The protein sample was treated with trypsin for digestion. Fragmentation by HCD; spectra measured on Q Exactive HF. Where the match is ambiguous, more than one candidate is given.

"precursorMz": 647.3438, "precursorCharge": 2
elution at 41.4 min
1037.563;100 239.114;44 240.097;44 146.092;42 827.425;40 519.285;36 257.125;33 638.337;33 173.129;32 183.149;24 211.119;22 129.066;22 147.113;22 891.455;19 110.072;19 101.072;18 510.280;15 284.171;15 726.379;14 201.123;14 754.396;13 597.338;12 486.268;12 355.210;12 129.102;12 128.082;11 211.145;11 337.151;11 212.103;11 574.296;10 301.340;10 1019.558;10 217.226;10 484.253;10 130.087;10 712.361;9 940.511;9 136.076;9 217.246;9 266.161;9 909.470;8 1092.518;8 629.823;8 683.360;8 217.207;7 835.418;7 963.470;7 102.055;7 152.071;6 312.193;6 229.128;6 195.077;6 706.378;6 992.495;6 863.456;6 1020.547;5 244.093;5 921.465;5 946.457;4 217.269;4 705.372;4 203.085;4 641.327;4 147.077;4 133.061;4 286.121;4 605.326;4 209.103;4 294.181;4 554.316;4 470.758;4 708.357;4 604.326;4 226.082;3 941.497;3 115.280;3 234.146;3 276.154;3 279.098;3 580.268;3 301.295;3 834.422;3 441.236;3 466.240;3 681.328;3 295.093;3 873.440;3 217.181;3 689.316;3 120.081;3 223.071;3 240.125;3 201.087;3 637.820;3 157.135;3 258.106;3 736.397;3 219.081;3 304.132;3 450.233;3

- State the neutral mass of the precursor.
  It comes to 1292.673 Da, via (m/z − 1.00728) × 2.

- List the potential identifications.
  QQPLTELEAHK
Confidence: very strong, 99%

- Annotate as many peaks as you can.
  y9 1037.563
b2-H2O 239.114
b2-NH3 240.097
y7 827.425
y9++ 519.285
b2 257.125
parent-H2O++ 638.337
int(PL-CO) 183.149
y1 147.113
imm(H) 110.072
a1 101.072
y9-H2O++ 510.280
y2 284.171
y6 726.379
y5 597.338
y3 355.210
y1-H2O 129.102
int(PL) 211.145
b3-NH3 337.151
b10++ 574.296
y9-H2O 1019.558
y4 484.253
y1-NH3 130.087
y8 940.511
y2-H2O 266.161
int(PLTELE) 683.360
imm(E) 102.055
int(PLT) 312.193
a2 229.128
b8-H2O 921.465
int(AH) 209.103
int(PLT-H2O) 294.181
int(PLTEL) 554.316
y8++ 470.758
int(PLTE) 441.236
y4-H2O 466.240
int(EA) 201.087
b4-NH3 450.233

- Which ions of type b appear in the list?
  b2 and b10.